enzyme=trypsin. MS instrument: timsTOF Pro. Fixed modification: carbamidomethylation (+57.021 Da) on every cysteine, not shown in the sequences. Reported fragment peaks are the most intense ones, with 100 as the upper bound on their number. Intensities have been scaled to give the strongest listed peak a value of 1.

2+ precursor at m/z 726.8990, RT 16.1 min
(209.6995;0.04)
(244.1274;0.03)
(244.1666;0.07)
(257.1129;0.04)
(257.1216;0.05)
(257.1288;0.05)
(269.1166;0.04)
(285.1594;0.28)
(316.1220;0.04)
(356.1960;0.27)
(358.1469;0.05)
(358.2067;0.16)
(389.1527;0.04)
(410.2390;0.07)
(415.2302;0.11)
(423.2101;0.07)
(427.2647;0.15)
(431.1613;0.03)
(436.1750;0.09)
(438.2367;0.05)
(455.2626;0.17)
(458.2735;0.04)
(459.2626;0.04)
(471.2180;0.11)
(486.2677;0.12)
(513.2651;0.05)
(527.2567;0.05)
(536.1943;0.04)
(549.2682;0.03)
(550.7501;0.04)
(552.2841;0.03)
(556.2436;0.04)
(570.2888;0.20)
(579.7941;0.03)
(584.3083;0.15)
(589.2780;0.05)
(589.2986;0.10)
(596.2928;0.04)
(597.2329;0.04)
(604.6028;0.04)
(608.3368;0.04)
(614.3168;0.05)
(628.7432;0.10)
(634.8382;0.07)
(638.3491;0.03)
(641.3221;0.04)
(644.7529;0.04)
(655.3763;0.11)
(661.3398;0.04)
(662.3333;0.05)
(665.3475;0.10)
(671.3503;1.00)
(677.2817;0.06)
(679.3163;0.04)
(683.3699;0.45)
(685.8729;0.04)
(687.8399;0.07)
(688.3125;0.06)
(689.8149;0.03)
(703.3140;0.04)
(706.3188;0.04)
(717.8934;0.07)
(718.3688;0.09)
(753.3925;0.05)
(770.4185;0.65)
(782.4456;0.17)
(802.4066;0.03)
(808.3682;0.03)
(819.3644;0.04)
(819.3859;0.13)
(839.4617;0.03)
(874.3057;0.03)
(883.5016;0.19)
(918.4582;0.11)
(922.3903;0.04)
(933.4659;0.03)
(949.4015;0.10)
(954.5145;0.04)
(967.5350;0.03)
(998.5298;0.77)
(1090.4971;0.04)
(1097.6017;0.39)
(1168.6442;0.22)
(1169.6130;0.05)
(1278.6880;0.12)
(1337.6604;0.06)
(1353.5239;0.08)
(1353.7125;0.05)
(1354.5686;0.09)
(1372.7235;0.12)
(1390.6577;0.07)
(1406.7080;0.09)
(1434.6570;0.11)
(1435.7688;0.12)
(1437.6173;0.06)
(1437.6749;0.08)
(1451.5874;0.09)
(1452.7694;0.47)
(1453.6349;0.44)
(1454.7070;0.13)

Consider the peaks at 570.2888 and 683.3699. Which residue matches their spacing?
The interval measures 113.0811 and matches leucine or isoleucine (L/I), residue mass 113.0841.

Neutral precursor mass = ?
Taking the proton mass 1.00728 off the m/z and then multiplying by 2 gives 1451.783 Da.

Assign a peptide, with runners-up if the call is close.
VGQAVDIVGQAGNPK
Probability correct: 99%

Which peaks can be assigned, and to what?
mz,ion
244.1666,y(2)+
285.1594,b(3)+
356.1960,b(4)+
358.2067,y(3)+
415.2302,y(4)+
427.2647,a(5)+
438.2367,b(5)-NH3+
455.2626,b(5)+
486.2677,y(5)+
552.2841,b(6)-H2O+
570.2888,b(6)+
614.3168,y(6)+
655.3763,a(7)+
671.3503,y(7)+
683.3699,b(7)+
717.8934,precursor-H2O++
753.3925,y(8)-NH3+
770.4185,y(8)+
782.4456,b(8)+
839.4617,b(9)+
883.5016,y(9)+
967.5350,b(10)+
998.5298,y(10)+
1097.6017,y(11)+
1168.6442,y(12)+
1278.6880,y(13)-H2O+
1353.7125,y(14)+

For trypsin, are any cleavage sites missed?
None were missed.

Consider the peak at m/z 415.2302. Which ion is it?
m/z 415.2302 is labelled y(4)+, which refers to the last 4 residues (GNPK), charge 1+.

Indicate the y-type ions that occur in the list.
y2, y3, y4, y5, y6, y7, y8, y9, y10, y11, y12 and y14.